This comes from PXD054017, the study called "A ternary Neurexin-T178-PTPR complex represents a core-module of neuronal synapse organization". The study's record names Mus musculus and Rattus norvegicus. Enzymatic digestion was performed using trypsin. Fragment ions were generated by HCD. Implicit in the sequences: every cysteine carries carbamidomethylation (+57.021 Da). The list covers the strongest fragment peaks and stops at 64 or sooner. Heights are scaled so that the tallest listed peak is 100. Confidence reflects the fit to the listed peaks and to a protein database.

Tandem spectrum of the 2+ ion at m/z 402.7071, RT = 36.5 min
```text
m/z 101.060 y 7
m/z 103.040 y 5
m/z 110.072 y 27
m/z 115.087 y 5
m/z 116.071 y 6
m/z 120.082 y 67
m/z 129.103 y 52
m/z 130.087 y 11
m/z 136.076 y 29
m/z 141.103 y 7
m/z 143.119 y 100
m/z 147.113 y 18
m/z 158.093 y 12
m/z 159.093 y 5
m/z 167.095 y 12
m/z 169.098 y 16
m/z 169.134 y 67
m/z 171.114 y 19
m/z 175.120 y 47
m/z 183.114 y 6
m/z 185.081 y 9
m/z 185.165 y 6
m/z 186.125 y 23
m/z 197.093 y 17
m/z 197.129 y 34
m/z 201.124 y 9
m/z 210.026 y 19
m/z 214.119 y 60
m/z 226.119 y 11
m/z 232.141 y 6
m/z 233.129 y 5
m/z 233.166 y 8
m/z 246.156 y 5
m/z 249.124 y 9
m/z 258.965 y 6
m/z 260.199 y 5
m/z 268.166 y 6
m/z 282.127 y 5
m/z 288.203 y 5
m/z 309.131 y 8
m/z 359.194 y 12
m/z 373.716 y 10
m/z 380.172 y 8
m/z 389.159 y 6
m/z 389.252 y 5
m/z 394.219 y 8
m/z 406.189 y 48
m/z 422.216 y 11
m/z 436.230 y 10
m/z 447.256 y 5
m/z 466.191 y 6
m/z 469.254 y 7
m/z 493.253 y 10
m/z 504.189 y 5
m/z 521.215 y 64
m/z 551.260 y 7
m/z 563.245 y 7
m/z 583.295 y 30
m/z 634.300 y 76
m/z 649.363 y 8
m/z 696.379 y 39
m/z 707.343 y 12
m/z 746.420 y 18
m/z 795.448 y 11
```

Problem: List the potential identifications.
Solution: GLLDCAR
Probability: 98%

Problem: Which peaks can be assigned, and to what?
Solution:
143.119	a2
158.093	y1-NH3
171.114	b2
175.120	y1
246.156	y2
389.159	y3-NH3
406.189	y3
504.189	y4-NH3
521.215	y4
634.300	y5